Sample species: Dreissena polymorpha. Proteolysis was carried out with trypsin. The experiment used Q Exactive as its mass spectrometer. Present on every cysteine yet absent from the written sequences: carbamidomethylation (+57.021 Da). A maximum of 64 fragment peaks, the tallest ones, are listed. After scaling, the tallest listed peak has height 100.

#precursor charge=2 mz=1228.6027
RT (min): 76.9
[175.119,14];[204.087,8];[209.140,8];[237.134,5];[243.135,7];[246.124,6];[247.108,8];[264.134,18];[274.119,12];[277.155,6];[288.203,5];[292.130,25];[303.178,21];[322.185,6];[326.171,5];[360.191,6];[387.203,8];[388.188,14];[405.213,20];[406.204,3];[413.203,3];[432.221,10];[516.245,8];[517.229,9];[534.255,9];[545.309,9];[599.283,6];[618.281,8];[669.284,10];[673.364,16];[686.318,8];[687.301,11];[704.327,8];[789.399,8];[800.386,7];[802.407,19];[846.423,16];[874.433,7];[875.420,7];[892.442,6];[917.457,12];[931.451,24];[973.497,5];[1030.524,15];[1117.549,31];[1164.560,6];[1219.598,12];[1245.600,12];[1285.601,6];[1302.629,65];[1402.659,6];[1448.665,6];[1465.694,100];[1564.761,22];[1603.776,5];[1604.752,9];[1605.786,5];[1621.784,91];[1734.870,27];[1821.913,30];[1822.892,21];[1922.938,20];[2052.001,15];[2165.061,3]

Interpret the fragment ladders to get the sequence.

The neutral mass is 2455.191 Da for the 2+ precursor at m/z 1228.6027.

Here is the y series, read from the C-terminus and starting from water plus a proton (19.018):
y1 175.119: +156.101 = R
y2 303.178: +128.059 = Q
y3 432.221: +129.043 = E
y4 545.309: +113.088 = L/I
y5 673.364: +128.055 = Q
y6 802.407: +129.043 = E
y7 931.451: +129.044 = E
y8 1030.524: +99.073 = V
y9 1117.549: +87.025 = S
y10 1245.600: +128.051 = Q
y11 1302.629: +57.029 = G
y12 1465.694: +163.065 = Y
y13 1564.761: +99.067 = V
y14 1621.784: +57.023 = G
y15 1734.870: +113.086 = L/I
y16 1821.913: +87.043 = S
y18 2052.001: +230.088 = perhaps E + T (order unknown)
Delta mass, final y ion to intact peptide (MH+): 404.20 = an unassigned stretch

b series read N-terminus first; origin at a proton (1.007):
b2 292.130: +291.123 = perhaps Q + Y (order unknown)
b3 405.213: +113.083 = L/I
b4 534.255: +129.042 = E
b 892.442: +358.187 = an unassigned stretch

b 534.255 plus y 1821.913 differs from the neutral mass plus two protons by 101.04 = T

The steps fix <gap 291.123>LETSLGVYGQSVEEQLEQR, where a mass stands for residues that they leave open. Read L as L or I.

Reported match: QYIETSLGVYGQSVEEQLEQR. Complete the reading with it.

Gap 291.123 -> QY (291.122)
The peptide's calculated mass is 2455.187 Da.

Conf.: 99%
Marked peaks: 175.119 is y1 | 243.135 is internal-IE | 264.134 is a2 | 274.119 is b2-H2O | 277.155 is internal-YI | 292.130 is b2 | 303.178 is y2 | 387.203 is b3-H2O | 388.188 is b3-NH3 | 405.213 is b3 | 432.221 is y3 | 516.245 is b4-H2O | 517.229 is b4-NH3 | 534.255 is b4 | 545.309 is y4 | 618.281 is b5-NH3 | 673.364 is y5 | 704.327 is b6-H2O | 802.407 is y6 | 874.433 is b8-H2O | 875.420 is b8-NH3 | 892.442 is b8 | 931.451 is y7 | 973.497 is b9-H2O | 1030.524 is y8 | 1117.549 is y9 | 1219.598 is precursor-H2O++ | 1245.600 is y10 | 1285.601 is y11-NH3 | 1302.629 is y11 | 1448.665 is y12-NH3 | 1465.694 is y12 | 1564.761 is y13 | 1603.776 is y14-H2O | 1604.752 is y14-NH3 | 1621.784 is y14 | 1734.870 is y15 | 1821.913 is y16 | 1922.938 is y17 | 2052.001 is y18 | 2165.061 is y19